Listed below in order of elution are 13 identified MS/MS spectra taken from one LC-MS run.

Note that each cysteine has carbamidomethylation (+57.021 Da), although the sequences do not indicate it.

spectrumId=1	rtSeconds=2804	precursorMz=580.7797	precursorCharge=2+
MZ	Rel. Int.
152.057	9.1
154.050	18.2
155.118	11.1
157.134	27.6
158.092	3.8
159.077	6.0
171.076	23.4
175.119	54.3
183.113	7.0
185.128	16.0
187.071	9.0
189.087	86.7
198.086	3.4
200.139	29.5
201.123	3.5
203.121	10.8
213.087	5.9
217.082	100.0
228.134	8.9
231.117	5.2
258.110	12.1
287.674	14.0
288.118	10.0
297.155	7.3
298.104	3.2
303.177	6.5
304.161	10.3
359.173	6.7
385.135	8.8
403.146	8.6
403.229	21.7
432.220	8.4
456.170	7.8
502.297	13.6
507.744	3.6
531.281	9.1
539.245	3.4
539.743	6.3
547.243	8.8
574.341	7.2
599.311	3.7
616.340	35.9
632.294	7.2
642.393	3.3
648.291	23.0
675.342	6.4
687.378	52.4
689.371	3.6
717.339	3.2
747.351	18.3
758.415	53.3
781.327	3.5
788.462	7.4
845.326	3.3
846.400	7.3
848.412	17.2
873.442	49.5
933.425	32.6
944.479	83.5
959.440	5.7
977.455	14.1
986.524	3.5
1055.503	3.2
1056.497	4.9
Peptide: SEADAANVVER
Chance of being right: 99%
Mods: none; Protein: Oxidoreductase, short chain dehydrogenase/reductase family (SPO3638, Q5LMC6); Residues: 35-45; Precursor neutral mass: 1159.545 Da
Annotation: 158.092: y1-NH3 | 159.077: AD-CO internal | 175.119: y1 | 187.071: AD internal | 189.087: a2 | 217.082: b2 | 258.110: ADA internal | 288.118: b3 | 304.161: y2 | 385.135: b4-H2O | 403.146: b4 | 403.229: y3 | 456.170: b5-H2O | 502.297: y4 | 599.311: y5-NH3 | 616.340: y5 | 687.378: y6 | 758.415: y7 | 873.442: y8 | 944.479: y9 | 1055.503: y10-H2O | 1056.497: y10-NH3
Looks chimeric with: ALETVTDEQR (2+), giving 185.128: b2 | 303.177: y2 | 432.220: y3 | 547.243: y4 | 648.291: y5 | 848.412: y7 | 977.455: y8

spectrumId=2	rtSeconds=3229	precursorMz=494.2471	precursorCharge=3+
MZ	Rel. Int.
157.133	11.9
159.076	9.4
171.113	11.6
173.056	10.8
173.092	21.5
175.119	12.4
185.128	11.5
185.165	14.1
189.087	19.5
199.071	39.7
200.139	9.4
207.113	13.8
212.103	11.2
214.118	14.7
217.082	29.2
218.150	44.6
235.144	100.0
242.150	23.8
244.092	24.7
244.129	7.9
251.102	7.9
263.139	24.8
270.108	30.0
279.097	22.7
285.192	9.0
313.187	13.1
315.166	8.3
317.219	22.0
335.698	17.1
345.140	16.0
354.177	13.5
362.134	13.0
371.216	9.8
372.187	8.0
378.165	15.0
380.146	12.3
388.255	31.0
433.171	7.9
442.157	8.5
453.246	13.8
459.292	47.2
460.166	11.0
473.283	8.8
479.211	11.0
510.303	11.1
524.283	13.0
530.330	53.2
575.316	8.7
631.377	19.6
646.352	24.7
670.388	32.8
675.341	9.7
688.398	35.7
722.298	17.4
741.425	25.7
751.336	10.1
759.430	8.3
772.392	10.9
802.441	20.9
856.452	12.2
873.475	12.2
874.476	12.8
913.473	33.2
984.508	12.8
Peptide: VYDTAGDAGTAAAVAK
Chance of being right: 99%
Mods: none; Protein: Leucine-binding protein domain-containing protein (SPO0398, Q5LWE4); Residues: 87-102; Precursor neutral mass: 1479.719 Da
Annotation: 159.076: GT internal | 171.113: AV internal | 173.056: GD internal | 173.092: TA internal | 189.087: DT-CO internal | 199.071: DT-H2O internal | 200.139: y2-H2O | 214.118: AAA internal | 217.082: DT internal | 218.150: y2 | 235.144: a2 | 242.150: AAV internal | 244.092: AGD internal | 244.129: TAA internal | 251.102: YD-CO internal | 263.139: b2 | 279.097: YD internal | 313.187: AAAV internal | 315.166: TAAA internal | 317.219: y3 | 335.698: y8-H2O 2+ | 345.140: DTAG internal | 362.134: YDT-H2O internal | 371.216: y9-H2O 2+ | 378.165: b3 | 380.146: YDT internal | 388.255: y4 | 459.292: y5 | 479.211: b4 | 530.330: y6 | 631.377: y7 | 670.388: y8-H2O | 688.398: y8 | 722.298: b7 | 741.425: y9-H2O | 759.430: y9 | 856.452: y10-H2O | 913.473: y11-H2O | 984.508: y12-H2O

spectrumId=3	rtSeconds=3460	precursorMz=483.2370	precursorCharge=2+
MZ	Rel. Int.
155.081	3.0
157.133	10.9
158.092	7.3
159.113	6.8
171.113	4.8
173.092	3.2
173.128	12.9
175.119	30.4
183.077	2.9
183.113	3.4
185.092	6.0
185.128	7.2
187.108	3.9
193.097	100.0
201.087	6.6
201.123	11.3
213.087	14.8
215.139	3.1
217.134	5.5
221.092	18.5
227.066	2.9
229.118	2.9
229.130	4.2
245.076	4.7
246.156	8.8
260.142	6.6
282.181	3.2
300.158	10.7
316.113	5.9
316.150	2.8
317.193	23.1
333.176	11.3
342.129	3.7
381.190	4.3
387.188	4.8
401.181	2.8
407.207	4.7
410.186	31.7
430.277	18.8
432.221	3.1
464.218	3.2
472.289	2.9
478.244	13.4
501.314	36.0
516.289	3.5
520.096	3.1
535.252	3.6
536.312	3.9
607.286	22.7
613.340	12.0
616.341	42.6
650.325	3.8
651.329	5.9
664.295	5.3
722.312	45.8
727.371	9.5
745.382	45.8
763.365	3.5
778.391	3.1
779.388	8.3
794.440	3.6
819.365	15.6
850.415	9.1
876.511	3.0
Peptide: GYEDALAAR
Chance of being right: 99%
Mods: none; Protein: hydroxymethylglutaryl-CoA lyase (mvaB, Q5LPR1); Residues: 84-92; Precursor neutral mass: 964.459 Da
Annotation: 157.133: AL-CO internal | 158.092: y1-NH3 | 175.119: y1 | 185.128: AL internal | 193.097: a2 | 221.092: b2 | 227.066: ED-H2O internal | 229.130: y2-NH3 | 245.076: ED internal | 246.156: y2 | 300.158: y6-NH3 2+ | 316.113: EDA internal | 317.193: y3 | 430.277: y4 | 501.314: y5 | 616.341: y6 | 727.371: y7-H2O | 745.382: y7
Looks chimeric with: ISVEAMKAD (2+), giving 201.123: b2 | 333.176: y3 | 464.218: y4 | 535.252: y5 | 664.295: y6 | 763.365: y7

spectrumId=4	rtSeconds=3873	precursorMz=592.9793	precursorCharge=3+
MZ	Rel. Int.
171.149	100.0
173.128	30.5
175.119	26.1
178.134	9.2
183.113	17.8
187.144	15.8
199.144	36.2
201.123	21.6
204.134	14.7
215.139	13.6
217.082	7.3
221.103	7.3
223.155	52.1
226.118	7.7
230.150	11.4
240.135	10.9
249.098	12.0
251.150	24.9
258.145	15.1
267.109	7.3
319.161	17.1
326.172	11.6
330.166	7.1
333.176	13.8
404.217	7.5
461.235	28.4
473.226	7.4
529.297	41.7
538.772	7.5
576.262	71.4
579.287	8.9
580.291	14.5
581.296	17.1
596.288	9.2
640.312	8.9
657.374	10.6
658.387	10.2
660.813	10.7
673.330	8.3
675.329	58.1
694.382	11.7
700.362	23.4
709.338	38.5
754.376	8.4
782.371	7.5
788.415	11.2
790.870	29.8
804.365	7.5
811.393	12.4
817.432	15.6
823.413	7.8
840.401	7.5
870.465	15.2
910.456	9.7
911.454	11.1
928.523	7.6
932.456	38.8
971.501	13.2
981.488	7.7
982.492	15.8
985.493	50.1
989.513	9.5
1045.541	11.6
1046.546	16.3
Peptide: ISITKDETTIVDGAGEK
Chance of being right: 99%
Mods: none; Protein: Chaperonin GroEL (groEL, Q5LV15); Residues: 323-339; Precursor neutral mass: 1775.916 Da
Annotation: 173.128: a2 | 183.113: b2-H2O | 201.123: b2 | 258.145: y2-H2O | 333.176: y3 | 404.217: y4 | 461.235: y5 | 576.262: y6 | 673.330: y13-NH3 2+ | 675.329: y7 | 788.415: y8 | 823.413: y16-H2O 2+ | 870.465: b8-H2O | 971.501: b9-H2O | 989.513: b9

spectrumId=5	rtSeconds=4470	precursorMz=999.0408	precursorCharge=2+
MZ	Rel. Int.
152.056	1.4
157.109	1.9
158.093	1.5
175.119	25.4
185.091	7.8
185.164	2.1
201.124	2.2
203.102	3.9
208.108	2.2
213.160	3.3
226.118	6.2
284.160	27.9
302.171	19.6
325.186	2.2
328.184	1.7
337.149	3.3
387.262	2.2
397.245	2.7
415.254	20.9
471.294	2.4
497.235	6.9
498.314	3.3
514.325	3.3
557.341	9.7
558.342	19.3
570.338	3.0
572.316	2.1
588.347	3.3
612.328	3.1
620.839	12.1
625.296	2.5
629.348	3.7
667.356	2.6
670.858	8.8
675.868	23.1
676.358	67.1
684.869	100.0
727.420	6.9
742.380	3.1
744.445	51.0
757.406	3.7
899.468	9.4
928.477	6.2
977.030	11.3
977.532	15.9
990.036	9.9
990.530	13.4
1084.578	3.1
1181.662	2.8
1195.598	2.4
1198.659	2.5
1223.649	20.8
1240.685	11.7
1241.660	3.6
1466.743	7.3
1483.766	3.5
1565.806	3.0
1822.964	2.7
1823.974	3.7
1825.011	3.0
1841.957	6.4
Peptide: TTVLVDQPQVGDSAAALRR
Chance of being right: 99%
Mods: none; Protein: Phosphate-specific transport system accessory protein PhoU (phoU, Q5LS18); Residues: 109-127; Precursor neutral mass: 1996.067 Da
Annotation: 157.109: y1-H2O | 158.093: y1-NH3 | 175.119: y1 | 185.091: b2-H2O | 185.164: VL-CO internal | 201.124: TV internal | 203.102: b2 | 213.160: VL internal | 226.118: QP internal | 284.160: b3-H2O | 302.171: b3 | 325.186: PQV internal | 328.184: LVD internal | 387.262: a4 | 397.245: b4-H2O | 415.254: b4 | 497.235: PQVGD internal | 498.314: y4-NH3 | 514.325: b5 | 572.316: y11 2+ | 612.328: y12-NH3 2+ | 620.839: y12 2+ | 629.348: b6 | 675.868: y13-H2O 2+ | 676.358: y13-NH3 2+ | 684.869: y13 2+ | 727.420: y7-NH3 | 742.380: y14 2+ | 744.445: y7 | 757.406: b7 | 899.468: y9-NH3 | 990.036: prec-H2O 2+ | 990.530: prec-NH3 2+ | 1223.649: y12-NH3 | 1240.685: y12 | 1466.743: y14-NH3 | 1483.766: y14 | 1565.806: y15-NH3 | 1822.964: b18 | 1823.974: b18 isotope

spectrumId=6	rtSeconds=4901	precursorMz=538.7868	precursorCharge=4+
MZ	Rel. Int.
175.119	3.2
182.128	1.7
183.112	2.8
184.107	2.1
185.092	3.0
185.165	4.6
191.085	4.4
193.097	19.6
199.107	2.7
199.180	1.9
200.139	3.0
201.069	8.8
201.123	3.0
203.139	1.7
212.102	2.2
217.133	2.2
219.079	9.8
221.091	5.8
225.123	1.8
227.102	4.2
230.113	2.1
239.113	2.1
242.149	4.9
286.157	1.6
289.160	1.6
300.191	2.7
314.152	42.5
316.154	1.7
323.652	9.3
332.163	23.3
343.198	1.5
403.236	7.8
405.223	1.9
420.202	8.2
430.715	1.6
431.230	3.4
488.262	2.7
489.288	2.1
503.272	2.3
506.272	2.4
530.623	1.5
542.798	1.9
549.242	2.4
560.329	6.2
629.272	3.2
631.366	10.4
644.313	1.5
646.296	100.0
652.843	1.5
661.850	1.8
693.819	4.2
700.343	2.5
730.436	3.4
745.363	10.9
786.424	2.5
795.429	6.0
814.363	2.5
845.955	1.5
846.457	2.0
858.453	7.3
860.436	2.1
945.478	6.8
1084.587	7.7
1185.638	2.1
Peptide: GYIQTPGIHTPEQVAAWRK
Chance of being right: 99%
Mods: none; Protein: NADH-dependent flavin oxidoreductase, Oye family (SPO2615, Q5LQ81); Residues: 67-85; Precursor neutral mass: 2151.118 Da
Annotation: 193.097: a2 | 221.091: b2 | 489.288: y3 | 530.623: y14 3+ | 542.798: y9 2+ | 560.329: y4 | 631.366: y5 | 652.843: y11-H2O 2+ | 661.850: y11 2+ | 730.436: y6 | 786.424: y14-H2O 2+ | 795.429: y14 2+ | 845.955: y15 2+ | 846.457: y15 2+ isotope | 1084.587: y9 | 1185.638: y10

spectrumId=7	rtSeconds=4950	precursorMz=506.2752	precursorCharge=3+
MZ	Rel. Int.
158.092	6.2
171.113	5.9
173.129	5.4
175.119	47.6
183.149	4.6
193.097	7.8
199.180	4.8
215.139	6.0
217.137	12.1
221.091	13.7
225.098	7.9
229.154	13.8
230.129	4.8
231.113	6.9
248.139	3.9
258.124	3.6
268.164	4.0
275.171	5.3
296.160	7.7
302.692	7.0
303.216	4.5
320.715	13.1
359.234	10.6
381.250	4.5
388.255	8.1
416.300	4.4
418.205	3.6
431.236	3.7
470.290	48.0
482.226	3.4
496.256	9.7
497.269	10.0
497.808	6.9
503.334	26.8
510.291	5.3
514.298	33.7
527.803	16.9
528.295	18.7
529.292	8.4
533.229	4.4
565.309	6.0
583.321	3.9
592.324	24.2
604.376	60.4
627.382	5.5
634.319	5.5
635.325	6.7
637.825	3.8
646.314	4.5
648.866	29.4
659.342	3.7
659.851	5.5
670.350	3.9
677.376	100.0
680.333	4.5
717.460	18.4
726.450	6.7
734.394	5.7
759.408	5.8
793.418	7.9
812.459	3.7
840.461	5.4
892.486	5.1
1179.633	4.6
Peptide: YGLEDGRVIPLER
Chance of being right: 99%
Mods: none; Protein: Lipoprotein, SmpA/OmlA family (SPO2490, Q5LQJ9); Residues: 113-125; Precursor neutral mass: 1515.804 Da
Annotation: 158.092: y1-NH3 | 171.113: GL internal | 175.119: y1 | 193.097: a2 | 221.091: b2 | 470.290: y8 2+ | 497.269: y4-NH3 | 514.298: y4 | 527.803: y9 2+ | 583.321: y10-H2O 2+ | 592.324: y10 2+ | 627.382: y5 | 648.866: y11 2+ | 677.376: y12 2+ | 726.450: y6
Looks chimeric with: MLNEHVIDLYNR (3+), giving 565.309: y4 | 680.333: y5 | 793.418: y6 | 892.486: y7

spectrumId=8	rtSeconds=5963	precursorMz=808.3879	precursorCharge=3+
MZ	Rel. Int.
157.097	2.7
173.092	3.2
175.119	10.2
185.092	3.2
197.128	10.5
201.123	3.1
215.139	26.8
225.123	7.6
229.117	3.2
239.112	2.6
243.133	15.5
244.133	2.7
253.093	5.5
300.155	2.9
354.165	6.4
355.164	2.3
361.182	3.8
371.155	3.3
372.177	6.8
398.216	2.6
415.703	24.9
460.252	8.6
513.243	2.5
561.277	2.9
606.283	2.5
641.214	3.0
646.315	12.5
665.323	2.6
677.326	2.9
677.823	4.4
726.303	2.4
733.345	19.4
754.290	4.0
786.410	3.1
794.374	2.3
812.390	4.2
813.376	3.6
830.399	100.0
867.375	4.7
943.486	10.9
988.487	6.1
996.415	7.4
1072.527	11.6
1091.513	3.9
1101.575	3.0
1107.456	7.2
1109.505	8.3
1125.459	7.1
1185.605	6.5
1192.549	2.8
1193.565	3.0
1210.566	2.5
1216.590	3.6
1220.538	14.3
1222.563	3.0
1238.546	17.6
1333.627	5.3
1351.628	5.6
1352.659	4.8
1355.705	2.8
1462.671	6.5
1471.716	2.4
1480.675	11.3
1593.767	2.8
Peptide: ELELSDEHDGIIELPSGEVGER
Chance of being right: 99%
Mods: none; Protein: Phenylalanine--tRNA ligase beta subunit (pheT, Q5LMS3); Residues: 124-145; Precursor neutral mass: 2422.142 Da
Annotation: 157.097: VG internal | 175.119: y1 | 185.092: PS internal | 201.123: LS internal | 215.139: a2 | 225.123: b2-H2O | 229.117: EV internal | 243.133: b2 | 253.093: HD internal | 354.165: b3-H2O | 361.182: y3 | 371.155: PSGE internal | 372.177: b3 | 415.703: y8 2+ | 460.252: y4 | 646.315: y6 | 733.345: y7 | 812.390: y8-H2O | 813.376: y8-NH3 | 830.399: y8 | 943.486: y9 | 1072.527: y10 | 1107.456: b10-H2O | 1125.459: b10 | 1185.605: y11 | 1220.538: b11-H2O | 1238.546: b11 | 1333.627: b12-H2O | 1351.628: b12 | 1355.705: y13 | 1462.671: b13-H2O | 1480.675: b13 | 1593.767: b14

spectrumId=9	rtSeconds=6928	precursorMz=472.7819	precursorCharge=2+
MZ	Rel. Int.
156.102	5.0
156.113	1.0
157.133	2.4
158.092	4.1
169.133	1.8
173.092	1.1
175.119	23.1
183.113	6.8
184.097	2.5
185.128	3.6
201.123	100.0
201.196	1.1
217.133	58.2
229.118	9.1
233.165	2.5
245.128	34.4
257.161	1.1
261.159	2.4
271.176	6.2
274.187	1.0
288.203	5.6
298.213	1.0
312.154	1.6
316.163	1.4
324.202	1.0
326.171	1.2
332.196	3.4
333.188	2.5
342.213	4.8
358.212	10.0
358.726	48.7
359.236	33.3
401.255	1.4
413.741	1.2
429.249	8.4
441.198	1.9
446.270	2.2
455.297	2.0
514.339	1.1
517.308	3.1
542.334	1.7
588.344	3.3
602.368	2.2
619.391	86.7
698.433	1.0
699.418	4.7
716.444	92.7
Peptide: DLPFLALR
Chance of being right: 99%
Mods: none; Protein: Periplasmic serine protease, DO/DeqQ family (SPO0514, Q5LW29); Residues: 143-150; Precursor neutral mass: 943.549 Da
Annotation: 157.133: LA-CO internal | 158.092: y1-NH3 | 175.119: y1 | 185.128: LA internal | 201.123: a2 | 217.133: PF-CO internal | 229.118: b2 | 233.165: FL-CO internal | 245.128: PF internal | 261.159: FL internal | 271.176: y2-NH3 | 288.203: y2 | 298.213: LAL internal | 326.171: b3 | 332.196: FLA internal | 342.213: y3-NH3 | 358.212: LPF internal | 358.726: y6 2+ | 359.236: y3 | 429.249: PFLA internal | 455.297: y4-NH3 | 542.334: PFLAL internal | 602.368: y5-NH3 | 619.391: y5 | 699.418: y6-NH3 | 716.444: y6

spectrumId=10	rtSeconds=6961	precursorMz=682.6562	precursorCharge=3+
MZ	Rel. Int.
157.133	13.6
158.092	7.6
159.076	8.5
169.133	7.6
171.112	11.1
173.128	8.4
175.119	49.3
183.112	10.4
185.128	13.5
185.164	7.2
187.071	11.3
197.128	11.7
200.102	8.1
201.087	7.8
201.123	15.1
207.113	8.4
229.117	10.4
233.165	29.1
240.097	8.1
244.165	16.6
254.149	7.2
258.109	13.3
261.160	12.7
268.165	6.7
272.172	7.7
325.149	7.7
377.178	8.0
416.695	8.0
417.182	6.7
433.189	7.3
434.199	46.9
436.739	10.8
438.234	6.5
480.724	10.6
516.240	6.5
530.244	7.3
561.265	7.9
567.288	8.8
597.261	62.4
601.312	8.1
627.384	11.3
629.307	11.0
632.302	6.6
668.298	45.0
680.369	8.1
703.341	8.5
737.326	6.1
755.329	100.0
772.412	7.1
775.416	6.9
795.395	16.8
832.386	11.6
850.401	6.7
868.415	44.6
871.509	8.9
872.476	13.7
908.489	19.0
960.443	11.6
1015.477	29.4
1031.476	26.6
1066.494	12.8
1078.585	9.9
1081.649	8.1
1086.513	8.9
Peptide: LFGQDAAEQAFLSAYGSDR
Chance of being right: 99%
Mods: none; Protein: DNA polymerase III, delta prime subunit, putative (SPO2741, Q5LPV8); Residues: 23-41; Precursor neutral mass: 2044.947 Da
Annotation: 158.092: y1-NH3 | 159.076: SA internal | 173.128: LS-CO internal | 175.119: y1 | 183.112: LS-H2O internal | 187.071: DA internal | 200.102: QA internal | 201.087: AE internal | 201.123: LS internal | 233.165: a2 | 240.097: EQ-H2O internal | 258.109: EQ internal | 261.160: b2 | 377.178: y3 | 434.199: y4 | 561.265: b5 | 597.261: y5 | 632.302: b6 | 668.298: y6 | 703.341: b7 | 737.326: y7-H2O | 755.329: y7 | 832.386: b8 | 850.401: y8-H2O | 868.415: y8 | 960.443: b9 | 1015.477: y9 | 1031.476: b10 | 1086.513: y10

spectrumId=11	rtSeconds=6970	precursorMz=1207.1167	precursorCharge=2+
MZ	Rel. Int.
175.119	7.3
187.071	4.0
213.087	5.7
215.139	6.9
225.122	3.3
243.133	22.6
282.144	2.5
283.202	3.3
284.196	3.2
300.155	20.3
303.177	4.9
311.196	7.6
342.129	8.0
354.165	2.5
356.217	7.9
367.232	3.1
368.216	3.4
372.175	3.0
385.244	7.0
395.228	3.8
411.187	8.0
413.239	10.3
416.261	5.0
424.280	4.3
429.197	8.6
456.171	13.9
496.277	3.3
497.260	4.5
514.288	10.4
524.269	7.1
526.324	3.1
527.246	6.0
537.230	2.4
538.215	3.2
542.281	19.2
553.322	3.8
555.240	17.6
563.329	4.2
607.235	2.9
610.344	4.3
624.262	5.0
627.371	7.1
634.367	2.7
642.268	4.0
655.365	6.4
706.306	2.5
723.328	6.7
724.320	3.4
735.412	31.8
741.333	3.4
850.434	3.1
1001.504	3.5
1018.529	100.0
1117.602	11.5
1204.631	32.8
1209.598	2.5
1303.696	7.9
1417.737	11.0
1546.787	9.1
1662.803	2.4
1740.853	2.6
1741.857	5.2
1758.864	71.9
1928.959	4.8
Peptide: IELEGLPDENVSVPADTAFLQR
Chance of being right: 99%
Mods: none; Protein: Iron-sulfur-binding protein, RdxA/RdxB/FixG family (SPO3522, Q5LMP1); Residues: 411-432; Precursor neutral mass: 2412.219 Da
Annotation: 175.119: y1 | 187.071: EG internal | 213.087: PD internal | 215.139: a2 | 225.122: b2-H2O | 243.133: b2 | 282.144: LEG-H2O internal | 300.155: LEG internal | 303.177: y2 | 342.129: PDE internal | 354.165: ELE-H2O internal | 356.217: b3 | 372.175: ELE internal | 413.239: LEGL internal | 416.261: y3 | 429.197: ELEG internal | 456.171: PDEN internal | 514.288: a5 | 524.269: b5-H2O | 542.281: b5 | 555.240: PDENV internal | 563.329: y4 | 627.371: a6 | 634.367: y5 | 642.268: PDENVS internal | 655.365: b6 | 735.412: y6 | 850.434: y7 | 1001.504: y9-NH3 | 1018.529: y9 | 1117.602: y10 | 1204.631: y11 | 1209.598: b11 | 1303.696: y12 | 1417.737: y13 | 1546.787: y14 | 1740.853: y16-H2O | 1741.857: y16-H2O isotope | 1758.864: y16 | 1928.959: y18

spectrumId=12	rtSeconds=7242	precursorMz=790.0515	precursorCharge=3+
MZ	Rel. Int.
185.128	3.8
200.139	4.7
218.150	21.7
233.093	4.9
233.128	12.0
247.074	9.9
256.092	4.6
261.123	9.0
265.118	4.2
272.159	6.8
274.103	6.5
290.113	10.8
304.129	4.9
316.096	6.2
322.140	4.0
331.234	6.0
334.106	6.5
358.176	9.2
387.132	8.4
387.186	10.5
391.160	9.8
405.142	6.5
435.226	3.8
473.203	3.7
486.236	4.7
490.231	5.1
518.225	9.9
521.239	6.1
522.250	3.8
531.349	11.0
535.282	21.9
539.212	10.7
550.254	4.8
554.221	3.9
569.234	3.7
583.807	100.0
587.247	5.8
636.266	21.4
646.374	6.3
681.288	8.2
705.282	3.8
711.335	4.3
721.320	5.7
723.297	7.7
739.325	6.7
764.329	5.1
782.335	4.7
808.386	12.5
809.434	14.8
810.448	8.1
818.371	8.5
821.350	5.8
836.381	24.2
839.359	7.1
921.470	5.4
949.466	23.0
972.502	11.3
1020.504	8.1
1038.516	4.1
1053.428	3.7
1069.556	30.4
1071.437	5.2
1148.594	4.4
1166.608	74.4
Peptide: MDSALYTGYSIPPYYDSLIAK
Chance of being right: 99%
Mods: none; Protein: Biotin carboxylase (accC, Q5LUP3); Residues: 366-386; Precursor neutral mass: 2367.133 Da
Annotation: 185.128: AL internal | 200.139: y2-H2O | 218.150: y2 | 233.128: PY-CO internal | 247.074: b2 | 256.092: DSA-H2O internal | 261.123: PY internal | 265.118: YT internal | 272.159: SAL internal | 274.103: DSA internal | 304.129: YTG-H2O internal | 316.096: b3-H2O | 322.140: YTG internal | 331.234: y3 | 334.106: b3 | 358.176: PPY internal | 387.132: b4-H2O | 387.186: DSAL internal | 405.142: b4 | 435.226: SALY internal | 490.231: a5 | 518.225: b5 | 521.239: PPYY internal | 531.349: y5 | 535.282: y9 2+ | 539.212: PYYD internal | 583.807: y10 2+ | 636.266: PPYYD internal | 646.374: y6 | 681.288: b6 | 723.297: PPYYDS internal | 739.325: PYYDSL internal | 764.329: b7-H2O | 782.335: b7 | 809.434: y7 | 821.350: b8-H2O | 839.359: b8 | 972.502: y8 | 1069.556: y9 | 1071.437: b10-H2O | 1148.594: y10-H2O | 1166.608: y10

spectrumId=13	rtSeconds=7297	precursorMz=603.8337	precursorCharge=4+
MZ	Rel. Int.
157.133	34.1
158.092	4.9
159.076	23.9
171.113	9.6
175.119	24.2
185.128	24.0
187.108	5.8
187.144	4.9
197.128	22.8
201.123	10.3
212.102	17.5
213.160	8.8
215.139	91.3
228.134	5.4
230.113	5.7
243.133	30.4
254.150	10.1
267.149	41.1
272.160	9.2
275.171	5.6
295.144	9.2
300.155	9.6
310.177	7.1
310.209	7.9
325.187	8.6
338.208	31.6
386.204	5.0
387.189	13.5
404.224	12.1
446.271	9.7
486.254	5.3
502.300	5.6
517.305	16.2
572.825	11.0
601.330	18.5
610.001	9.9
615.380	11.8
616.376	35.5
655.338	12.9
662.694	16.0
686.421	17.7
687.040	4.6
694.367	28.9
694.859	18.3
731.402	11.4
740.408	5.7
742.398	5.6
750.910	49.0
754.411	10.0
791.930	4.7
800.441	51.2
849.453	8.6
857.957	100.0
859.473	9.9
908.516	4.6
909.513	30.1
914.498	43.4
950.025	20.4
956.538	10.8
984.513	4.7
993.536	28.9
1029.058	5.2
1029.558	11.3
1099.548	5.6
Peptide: ELLASALDVLNEREKDVLTQR
Chance of being right: 99%
Mods: none; Protein: RNA polymerase sigma factor RpoH (rpoH-2, Q5LTK5); Residues: 227-247; Precursor neutral mass: 2411.306 Da
Annotation: 157.133: LA-CO internal | 158.092: y1-NH3 | 159.076: AS internal | 175.119: y1 | 185.128: LA internal | 212.102: TQ-H2O internal | 213.160: VL internal | 215.139: a2 | 228.134: LN internal | 230.113: TQ internal | 243.133: b2 | 254.150: LAS-H2O internal | 272.160: LAS internal | 300.155: ALD internal | 338.208: b3-H2O | 387.189: SALD internal | 404.224: y3 | 486.254: y8-NH3 2+ | 517.305: y4 | 572.825: y9 2+ | 610.001: y15 3+ | 616.376: y5 | 662.694: y17 3+ | 694.367: y11 2+ | 731.402: y6 | 742.398: y12-NH3 2+ | 750.910: y12 2+ | 791.930: y13-NH3 2+ | 800.441: y13 2+ | 849.453: y14-NH3 2+ | 857.957: y14 2+ | 914.498: y15 2+ | 950.025: y16 2+ | 984.513: y17-H2O 2+ | 993.536: y17 2+ | 1029.058: y18 2+ | 1029.558: y18 2+ isotope

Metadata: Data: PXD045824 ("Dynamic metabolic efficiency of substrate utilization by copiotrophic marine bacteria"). Species listed for the study: Alteromonas macleodii and Ruegeria pomeroyi DSS-3. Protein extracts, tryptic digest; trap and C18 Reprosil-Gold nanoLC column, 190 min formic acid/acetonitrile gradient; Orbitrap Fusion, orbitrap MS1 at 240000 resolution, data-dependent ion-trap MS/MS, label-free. Conditions of this sample: strain: DSS-3; material: cells; medium: acetate. The enzyme used for digestion was trypsin. Analysis was carried out on Orbitrap Fusion.